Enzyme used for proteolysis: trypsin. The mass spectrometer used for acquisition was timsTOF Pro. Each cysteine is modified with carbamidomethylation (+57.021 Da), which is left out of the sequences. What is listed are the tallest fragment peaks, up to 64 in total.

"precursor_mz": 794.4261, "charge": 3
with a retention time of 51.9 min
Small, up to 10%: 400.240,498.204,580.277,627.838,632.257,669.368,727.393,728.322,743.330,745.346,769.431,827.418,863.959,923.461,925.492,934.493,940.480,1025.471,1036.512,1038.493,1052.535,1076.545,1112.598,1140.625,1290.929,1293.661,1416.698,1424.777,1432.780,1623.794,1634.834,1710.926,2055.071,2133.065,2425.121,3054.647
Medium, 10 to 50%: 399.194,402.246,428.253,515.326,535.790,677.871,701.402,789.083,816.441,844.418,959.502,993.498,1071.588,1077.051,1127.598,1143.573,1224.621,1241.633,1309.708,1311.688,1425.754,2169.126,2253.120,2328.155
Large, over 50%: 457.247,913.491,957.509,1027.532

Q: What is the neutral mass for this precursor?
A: 2380.256 Da, from (m/z − 1.00728) × 3.

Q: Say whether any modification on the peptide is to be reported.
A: No, there is none to report.

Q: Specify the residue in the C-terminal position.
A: Arginine (R)

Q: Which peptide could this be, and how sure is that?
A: VINTSTNNIIGNINPDWIGGIR (confidence 0.99)

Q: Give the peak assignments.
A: 402.246: y_4 | 428.253: b_4 | 457.247: y_8^2 | 515.326: y_5 | 627.838: y_11^2 | 701.402: y_6 | 769.431: y_14^2 | 816.441: y_7 | 844.418: b_8 | 913.491: y_8 | 925.492: y_17-NH3^2 | 940.480: b_9-NH3 | 957.509: b_9 | 1027.532: y_9 | 1076.545: y_20-NH3^2 | 1127.598: b_11 | 1140.625: y_10 | 1224.621: b_12-NH3 | 1241.633: b_12 | 1293.661: y_12-H2O | 1311.688: y_12 | 1424.777: y_13 | 1634.834: y_15-NH3 | 2055.071: y_19 | 2169.126: y_20

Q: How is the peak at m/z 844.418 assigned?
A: m/z 844.418 is labelled b_8, which refers to the first 8 residues (VINTSTNN), charge 1+.

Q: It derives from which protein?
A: SusC-like TonB-dependent receptor (Fjoh_0403, A5FMY7), residues 883 to 904.

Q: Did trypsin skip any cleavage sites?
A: There are none.